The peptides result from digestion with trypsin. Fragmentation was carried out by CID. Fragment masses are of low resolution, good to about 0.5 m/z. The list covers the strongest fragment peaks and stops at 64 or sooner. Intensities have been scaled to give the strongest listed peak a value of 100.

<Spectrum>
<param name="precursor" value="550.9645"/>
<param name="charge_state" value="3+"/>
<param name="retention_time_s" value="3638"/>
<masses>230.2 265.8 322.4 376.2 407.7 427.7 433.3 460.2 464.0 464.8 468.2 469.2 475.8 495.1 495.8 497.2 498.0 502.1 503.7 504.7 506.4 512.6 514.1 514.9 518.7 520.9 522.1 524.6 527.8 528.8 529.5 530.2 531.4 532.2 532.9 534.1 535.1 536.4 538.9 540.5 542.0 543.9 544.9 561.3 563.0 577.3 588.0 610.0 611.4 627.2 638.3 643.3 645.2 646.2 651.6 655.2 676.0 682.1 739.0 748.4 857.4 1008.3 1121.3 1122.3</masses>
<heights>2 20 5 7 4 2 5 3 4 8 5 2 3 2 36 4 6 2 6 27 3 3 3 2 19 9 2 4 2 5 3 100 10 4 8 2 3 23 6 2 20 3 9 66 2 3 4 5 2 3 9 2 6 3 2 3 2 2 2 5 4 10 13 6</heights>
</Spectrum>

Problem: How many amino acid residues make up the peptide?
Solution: 11 residues in total.

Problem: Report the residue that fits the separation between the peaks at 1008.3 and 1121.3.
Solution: The gap amounts to 113.0; the matching residue is leucine or isoleucine (L/I) at residue mass 113.1.

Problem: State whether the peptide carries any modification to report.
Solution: Yes - a TMT 6/10/11-plex tag on the N-terminus, carbamidomethylation on C3 and a TMT 6/10/11-plex tag on K11.

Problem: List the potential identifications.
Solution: [+229.1629]-ETC[+57.0215]TDTALPGK[+229.1629]
Match confidence: 0.99

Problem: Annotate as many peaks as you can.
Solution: [(265.8, "y3++"), (376.2, "y1"), (433.3, "y2"), (460.2, "b2"), (495.8, "b7-H2O++"), (504.7, "b7++"), (530.2, "y3"), (531.4, "y3 M+1"), (544.9, "prec-H2O+++"), (561.3, "b8++"), (643.3, "y4"), (1008.3, "b7"), (1121.3, "b8"), (1122.3, "b8 M+1")]

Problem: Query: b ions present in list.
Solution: b2, b7 and b8.

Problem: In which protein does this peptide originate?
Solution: Lamina-associated polypeptide 2, isoforms alpha/zeta (Tmpo, Q61033, Mus musculus), residues 252 to 262.

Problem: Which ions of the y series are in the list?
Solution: y1, y2, y3 and y4.

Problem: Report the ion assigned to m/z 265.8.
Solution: You are looking at y3++ at m/z 265.8, which corresponds to the last 3 residues (PGK), charge 2+.